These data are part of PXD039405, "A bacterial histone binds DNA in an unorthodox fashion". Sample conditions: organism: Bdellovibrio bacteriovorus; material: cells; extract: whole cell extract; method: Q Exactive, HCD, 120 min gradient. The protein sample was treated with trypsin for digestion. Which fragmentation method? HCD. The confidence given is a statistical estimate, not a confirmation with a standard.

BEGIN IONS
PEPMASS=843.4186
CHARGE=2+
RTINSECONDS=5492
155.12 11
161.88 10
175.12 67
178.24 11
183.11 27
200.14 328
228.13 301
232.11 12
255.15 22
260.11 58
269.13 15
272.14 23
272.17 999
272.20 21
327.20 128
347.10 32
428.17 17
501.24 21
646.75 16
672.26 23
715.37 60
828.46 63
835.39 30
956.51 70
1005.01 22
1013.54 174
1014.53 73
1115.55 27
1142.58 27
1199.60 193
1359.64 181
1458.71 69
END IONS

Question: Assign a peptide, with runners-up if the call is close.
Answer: NIVC(cam)GEGGALTINDPR - secure

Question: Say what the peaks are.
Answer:
  175.12 y1
  200.14 a2
  228.13 b2
  232.11 VC(cam)-CO internal
  255.15 y2-NH3
  260.11 VC(cam) internal
  272.17 y2
  327.20 b3
  347.10 C(cam)GE internal
  501.24 y4
  715.37 y6
  828.46 y7
  956.51 y9
  1013.54 y10
  1142.58 y11
  1199.60 y12
  1359.64 y13
  1458.71 y14

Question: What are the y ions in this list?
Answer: y1, y2, y4, y6, y7, y9, y10, y11, y12, y13 and y14.

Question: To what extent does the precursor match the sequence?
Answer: m/z calculated: 843.4174. Resulting error: +1.4 ppm.

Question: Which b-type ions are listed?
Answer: b2 and b3.

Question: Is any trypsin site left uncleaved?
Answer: No, none.